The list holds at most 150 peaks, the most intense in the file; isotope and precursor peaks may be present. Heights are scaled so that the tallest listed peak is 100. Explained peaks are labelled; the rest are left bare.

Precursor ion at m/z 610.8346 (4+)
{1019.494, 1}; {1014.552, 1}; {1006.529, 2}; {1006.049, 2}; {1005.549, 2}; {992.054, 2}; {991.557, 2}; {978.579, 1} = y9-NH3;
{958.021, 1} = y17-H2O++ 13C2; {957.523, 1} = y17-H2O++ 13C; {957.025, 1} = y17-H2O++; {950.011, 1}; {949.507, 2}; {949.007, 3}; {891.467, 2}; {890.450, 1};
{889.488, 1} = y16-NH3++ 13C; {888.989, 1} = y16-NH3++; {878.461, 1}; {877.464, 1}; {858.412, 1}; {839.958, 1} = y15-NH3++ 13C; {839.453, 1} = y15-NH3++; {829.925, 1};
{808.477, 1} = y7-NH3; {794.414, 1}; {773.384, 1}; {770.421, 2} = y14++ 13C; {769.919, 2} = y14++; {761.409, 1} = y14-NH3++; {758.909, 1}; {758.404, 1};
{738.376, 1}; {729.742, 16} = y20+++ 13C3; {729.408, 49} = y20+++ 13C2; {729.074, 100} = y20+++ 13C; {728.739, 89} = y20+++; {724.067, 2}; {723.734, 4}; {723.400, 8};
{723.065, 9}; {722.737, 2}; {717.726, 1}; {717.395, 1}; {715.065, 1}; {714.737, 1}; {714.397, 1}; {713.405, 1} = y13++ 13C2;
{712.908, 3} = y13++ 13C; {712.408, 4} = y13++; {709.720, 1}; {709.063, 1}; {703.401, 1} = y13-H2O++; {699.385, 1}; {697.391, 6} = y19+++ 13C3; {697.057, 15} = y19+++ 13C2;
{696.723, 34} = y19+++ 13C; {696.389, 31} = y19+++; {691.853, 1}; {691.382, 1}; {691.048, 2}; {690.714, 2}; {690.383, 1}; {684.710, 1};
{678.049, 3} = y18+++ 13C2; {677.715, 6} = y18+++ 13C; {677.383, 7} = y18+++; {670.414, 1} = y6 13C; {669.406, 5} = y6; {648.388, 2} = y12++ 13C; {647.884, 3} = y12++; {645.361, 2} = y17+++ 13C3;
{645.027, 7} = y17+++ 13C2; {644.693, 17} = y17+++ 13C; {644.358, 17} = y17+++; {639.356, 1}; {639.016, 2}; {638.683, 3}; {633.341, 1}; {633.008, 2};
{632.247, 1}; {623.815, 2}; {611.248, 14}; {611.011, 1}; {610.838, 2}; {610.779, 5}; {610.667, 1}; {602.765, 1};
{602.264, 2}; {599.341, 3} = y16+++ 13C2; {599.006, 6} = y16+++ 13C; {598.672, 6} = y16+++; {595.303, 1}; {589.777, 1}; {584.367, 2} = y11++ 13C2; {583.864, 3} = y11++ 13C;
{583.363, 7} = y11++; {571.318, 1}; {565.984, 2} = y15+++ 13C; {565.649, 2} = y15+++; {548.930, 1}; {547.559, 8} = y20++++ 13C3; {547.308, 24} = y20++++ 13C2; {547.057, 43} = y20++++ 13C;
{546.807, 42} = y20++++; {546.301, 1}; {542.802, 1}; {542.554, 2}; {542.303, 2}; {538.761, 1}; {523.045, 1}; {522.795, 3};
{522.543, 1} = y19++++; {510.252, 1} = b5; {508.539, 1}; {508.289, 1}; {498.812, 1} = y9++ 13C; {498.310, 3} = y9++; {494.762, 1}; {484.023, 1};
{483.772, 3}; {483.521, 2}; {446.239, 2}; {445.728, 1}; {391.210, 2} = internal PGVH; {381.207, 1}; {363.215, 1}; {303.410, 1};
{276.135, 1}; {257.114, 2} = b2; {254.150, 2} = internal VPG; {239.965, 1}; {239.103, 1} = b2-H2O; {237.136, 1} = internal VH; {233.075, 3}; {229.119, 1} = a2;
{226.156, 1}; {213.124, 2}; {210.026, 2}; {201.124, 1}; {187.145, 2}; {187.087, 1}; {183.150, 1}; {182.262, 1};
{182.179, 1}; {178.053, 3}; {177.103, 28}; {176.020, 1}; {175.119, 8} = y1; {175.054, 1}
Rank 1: [+27.9949]-EVPGVHVRDEEGLGIRPNIGIR
Match confidence: favoured

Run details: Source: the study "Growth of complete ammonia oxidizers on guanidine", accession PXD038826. The sample was taken from Candidatus Nitrospira inopinata. Protease used: trypsin. The spectra come from Q Exactive HF, and fragmentation was by HCD.